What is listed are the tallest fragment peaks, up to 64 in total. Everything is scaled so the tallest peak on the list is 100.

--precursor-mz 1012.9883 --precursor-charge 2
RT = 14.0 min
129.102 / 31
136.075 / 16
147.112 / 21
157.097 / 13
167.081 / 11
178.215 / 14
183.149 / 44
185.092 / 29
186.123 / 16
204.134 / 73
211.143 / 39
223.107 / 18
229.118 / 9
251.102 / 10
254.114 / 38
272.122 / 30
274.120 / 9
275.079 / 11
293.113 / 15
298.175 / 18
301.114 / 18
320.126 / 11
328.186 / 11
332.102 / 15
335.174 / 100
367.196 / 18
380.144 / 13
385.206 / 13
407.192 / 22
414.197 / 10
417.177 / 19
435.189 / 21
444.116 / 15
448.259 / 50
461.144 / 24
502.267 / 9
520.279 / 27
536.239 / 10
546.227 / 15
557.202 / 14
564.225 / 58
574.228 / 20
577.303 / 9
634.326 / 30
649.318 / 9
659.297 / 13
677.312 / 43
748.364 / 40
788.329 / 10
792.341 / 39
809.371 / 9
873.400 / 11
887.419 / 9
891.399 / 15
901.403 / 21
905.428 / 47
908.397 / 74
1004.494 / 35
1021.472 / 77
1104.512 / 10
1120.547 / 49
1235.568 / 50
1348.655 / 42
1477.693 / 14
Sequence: LPSSYELDVLC(cam)NGEIMGK (confidence 0.99)
Chemical formula: C87H141N21O30S2; Calculated mass: 2023.9595 Da; Measured neutral mass: 2023.962 Da; Stretches of unproven order: L1-P2
Fragment annotation:
- y1, 147.112
- y2, 204.134
- y3, 335.174
- y4, 448.259
- y5, 577.303
- y6, 634.326
- y7, 748.364
- y8, 908.397
- y9, 1021.472
- y10, 1120.547
- y11, 1235.568
- y12, 1348.655
- y13, 1477.693
- b2, 211.143
- b3, 298.175
- b4, 385.206
- b6, 677.312
- b8, 905.428
- b9, 1004.494
- y1-H2O, 129.102
- y2-H2O, 186.123
- b4-H2O, 367.196
- b6-H2O, 659.297
- b8-H2O, 887.419
- a2, 183.149
- a6, 649.318
- internal-PS-CO, 157.097
- internal-PS-H2O, 167.081
- internal-PS, 185.092
- internal-SY-CO, 223.107
- internal-LD, 229.118
- internal-SY, 251.102
- internal-PSS-H2O, 254.114
- internal-PSS, 272.122
- internal-LC(cam), 274.120
- internal-C(cam)N, 275.079
- internal-YE, 293.113
- internal-NGE, 301.114
- internal-LDV, 328.186
- internal-C(cam)NG, 332.102
- internal-SYE, 380.144
- internal-NGEI, 414.197
- internal-PSSY, 435.189
- internal-C(cam)NGE, 461.144
- internal-PSSYE, 564.225
- imm. Y, 136.075

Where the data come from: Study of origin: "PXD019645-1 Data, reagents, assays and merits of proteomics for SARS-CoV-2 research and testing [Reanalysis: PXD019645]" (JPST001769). The proteins underwent trypsin digestion. Data were collected on Orbitrap Fusion Lumos.